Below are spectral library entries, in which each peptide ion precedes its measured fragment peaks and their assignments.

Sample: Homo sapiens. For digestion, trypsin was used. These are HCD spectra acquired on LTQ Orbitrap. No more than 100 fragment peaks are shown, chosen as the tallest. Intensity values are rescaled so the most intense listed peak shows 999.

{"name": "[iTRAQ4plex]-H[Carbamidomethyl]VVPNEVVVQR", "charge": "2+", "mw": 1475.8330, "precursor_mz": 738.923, "mz": [101.088, 103.054, 110.071, 112.086, 113.070, 113.107, 119.049, 120.080, 122.071, 129.065, 135.074, 136.075, 138.065, 141.102, 143.081, 145.108, 147.074, 148.082, 148.890, 150.065, 155.081, 158.092, 163.119, 166.097, 167.081, 167.093, 169.097, 171.076, 175.069, 175.119, 178.061, 185.091, 192.095, 195.076, 204.134, 212.103, 221.139, 225.134, 226.082, 226.118, 228.133, 236.086, 238.090, 252.097, 275.048, 289.148, 290.146, 291.165, 291.214, 299.137, 305.138, 339.189, 340.163, 341.146, 354.161, 375.213, 376.192, 388.267, 402.245, 404.297, 410.261, 410.704, 423.187, 427.279, 427.328, 427.365, 427.398, 427.429, 436.219, 438.258, 440.215, 442.199, 450.244, 454.228, 468.216, 468.718, 473.246, 496.725, 497.229, 501.314, 509.334, 513.236, 518.770, 537.327, 539.282, 546.260, 558.334, 570.255, 600.384, 638.350, 647.305, 669.320, 678.368, 707.315, 709.319, 730.364, 780.357, 853.878, 940.521, 1039.586], "int": [230, 108, 678, 98, 69, 68, 92, 163, 110, 90, 595, 396, 127, 184, 139, 211, 616, 96, 136, 113, 81, 162, 94, 86, 99, 549, 110, 236, 120, 362, 68, 73, 163, 78, 104, 257, 153, 86, 70, 97, 70, 999, 827, 92, 537, 84, 162, 89, 330, 100, 86, 247, 159, 169, 135, 175, 79, 87, 188, 84, 86, 104, 87, 76, 80, 101, 97, 98, 81, 602, 130, 90, 96, 85, 121, 128, 80, 98, 160, 127, 79, 96, 70, 485, 85, 68, 130, 140, 189, 70, 74, 113, 235, 140, 93, 74, 93, 76, 312, 172], "annotation": ["", "", "immonium H", "immonium R-NH3", "", "", "", "", "", "", "", "", "", "", "", "tag ion", "", "", "", "", "", "y1-NH3", "", "", "", "", "", "", "", "y1", "", "", "", "", "", "", "", "", "", "", "", "", "", "", "", "", "", "", "", "", "", "b1", "", "int PNE", "", "", "", "", "y3", "", "a2", "", "", "", "", "", "", "", "", "b2", "int VPNE", "", "", "", "", "", "", "", "", "y4", "a3", "", "", "b3", "int PNEVV", "", "", "", "y5", "int PNEVVV", "", "", "", "", "", "", "", "", "y8", "y9"]}
Probability: 90%